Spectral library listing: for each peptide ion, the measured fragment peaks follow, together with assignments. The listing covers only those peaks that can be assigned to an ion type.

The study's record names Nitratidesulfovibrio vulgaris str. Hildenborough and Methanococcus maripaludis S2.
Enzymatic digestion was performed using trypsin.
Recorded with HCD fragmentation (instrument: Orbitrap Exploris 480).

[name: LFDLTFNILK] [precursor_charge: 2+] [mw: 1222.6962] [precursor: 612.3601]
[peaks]
963.556 <1000> y8
233.166 <847> a2
120.081 <581> imm(F)
735.443 <369> y6
376.188 <347> b3
848.527 <287> y7
1110.625 <257> y9
261.161 <202> b2
634.395 <182> y5
487.327 <98> y4
363.168 <95> TFN internal
476.252 <93> LTFN internal
260.198 <75> y2
147.114 <65> y1
263.102 <57> FD internal
373.282 <54> y3
946.536 <52> y8-NH3
330.168 <50> DLT internal
945.547 <46> y8-H2O
375.206 <45> FNI internal
262.120 <35> FN internal
129.103 <34> y1-H2O
851.433 <34> b7
201.124 <33> DL-CO internal
312.157 <29> DLT-H2O internal
572.314 <28> b5-H2O
1092.615 <25> y9-H2O
229.119 <23> DL internal
130.086 <23> y1-NH3
470.298 <22> y4-NH3
235.109 <21> FD-CO internal
590.327 <20> b5
834.413 <18> b7-NH3
228.136 <18> NI internal
341.219 <17> NIL internal
833.427 <17> b7-H2O
718.416 <14> y6-NH3
249.124 <14> TF internal
200.141 <14> NI-CO internal
//
Confidence in the match: 99%

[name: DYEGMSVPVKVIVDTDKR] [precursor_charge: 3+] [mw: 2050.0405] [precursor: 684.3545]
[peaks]
251.103 <1000> a2
822.462 <620> y15^2+
635.382 <512> y11^2+
886.985 <466> y16^2+
1269.755 <318> y11
303.214 <302> y2
279.098 <267> b2
733.390 <220> y6
728.431 <199> y13^2+
846.470 <178> y7
945.538 <160> y8
136.076 <120> imm(Y)
793.951 <115> y14^2+
877.980 <100> y16-H2O^2+
325.224 <93> PVK internal
519.290 <93> y4
1073.629 <81> y9
465.162 <77> b4
408.141 <67> b3
175.120 <58> y1
424.295 <56> VPVK internal
276.102 <42> GMS internal
197.129 <36> VP internal
102.055 <32> imm(E)
1205.595 <30> b11
169.134 <27> VP-CO internal
258.090 <25> GMS-H2O internal
265.118 <23> YE-CO internal
187.071 <23> EG internal
1172.693 <23> y10
293.113 <23> YE internal
//
Confidence in the match: 99%